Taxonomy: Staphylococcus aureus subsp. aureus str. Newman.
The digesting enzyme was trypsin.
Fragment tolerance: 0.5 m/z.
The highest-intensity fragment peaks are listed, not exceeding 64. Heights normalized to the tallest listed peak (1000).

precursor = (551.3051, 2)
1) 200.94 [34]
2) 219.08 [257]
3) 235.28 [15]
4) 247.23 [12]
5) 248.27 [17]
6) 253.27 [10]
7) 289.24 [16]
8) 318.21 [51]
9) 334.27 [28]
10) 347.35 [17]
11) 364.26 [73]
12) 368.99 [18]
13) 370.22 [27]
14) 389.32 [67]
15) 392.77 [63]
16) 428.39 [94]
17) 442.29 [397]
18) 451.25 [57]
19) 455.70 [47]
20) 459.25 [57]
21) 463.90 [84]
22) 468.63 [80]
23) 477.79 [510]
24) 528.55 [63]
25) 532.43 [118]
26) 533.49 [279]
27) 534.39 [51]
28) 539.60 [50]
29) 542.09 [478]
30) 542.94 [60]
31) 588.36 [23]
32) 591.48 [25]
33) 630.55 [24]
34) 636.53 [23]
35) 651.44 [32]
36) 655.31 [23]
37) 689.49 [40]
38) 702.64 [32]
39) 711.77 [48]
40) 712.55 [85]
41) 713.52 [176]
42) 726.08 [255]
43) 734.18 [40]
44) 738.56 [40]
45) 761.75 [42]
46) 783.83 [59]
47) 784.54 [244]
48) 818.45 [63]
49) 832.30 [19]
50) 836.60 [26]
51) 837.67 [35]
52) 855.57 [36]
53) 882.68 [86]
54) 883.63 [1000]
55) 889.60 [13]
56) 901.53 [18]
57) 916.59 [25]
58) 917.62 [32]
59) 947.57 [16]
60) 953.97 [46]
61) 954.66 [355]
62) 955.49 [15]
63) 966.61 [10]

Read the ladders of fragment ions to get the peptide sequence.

From precursor m/z 551.3051 and charge 2+, the neutral mass comes to 1100.596 Da.

The y series goes from the C-terminus, and its starting value is water plus a proton (19.018):
y2 219.08: +200.06 = a mass that would fit A + E, or L/I + S, or T + V
y3 318.21: +99.13 = V
y4 389.32: +71.11 = A
y6 651.44: +262.12 = a mass that would fit D + F, or D + M(+15.99), or M + M, or V + Y
y7 738.56: +87.12 = S
y8 837.67: +99.11 = V
Step from the final y ion to the whole peptide (MH+): 263.93 = a mass that would fit T + Y

b ladder (N-terminus first), start = proton (1.007):
b ion 364.26: +363.25 = unidentified residues
b ion 451.25: +86.99 = S
b ion 713.52: +262.27 = a mass that would fit D + F, or D + M(+15.99), or M + M, or V + Y
b ion 784.54: +71.02 = A
b ion 883.63: +99.09 = V
b ion 954.66: +71.03 = A
Remaining mass between the last b ion and MH+ - H2O: 128.93 = E

Combined: <263.93>VS<262.27>AVAE. These steps give only the mass of each gap.

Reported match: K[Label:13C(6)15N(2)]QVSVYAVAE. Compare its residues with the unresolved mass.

K[Label:13C(6)15N(2)]Q accounts for the 263.93 gap (calc. 264.168).
VY accounts for the 262.27 gap (calc. 262.132).
Its calculated mass is 1100.596 Da, and the precursor gives 1100.596.

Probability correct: 99%
Peak labels: 219.08: y(2); 318.21: y(3); 389.32: y(4); 651.44: y(6); 738.56: y(7); 837.67: y(8); 364.26: b(3); 451.25: b(4); 713.52: b(6); 784.54: b(7); 883.63: b(8); 442.29: b(8)^2; 954.66: b(9); 477.79: b(9)^2; 947.57: y(9)-18; 247.23: b(2)-18; 248.27: b(2)-17; 347.35: b(3)-17; 532.43: b(5)-18; 533.49: b(5)-17; 855.57: a(8); 542.09: p-18^2; 955.49: b(9)+i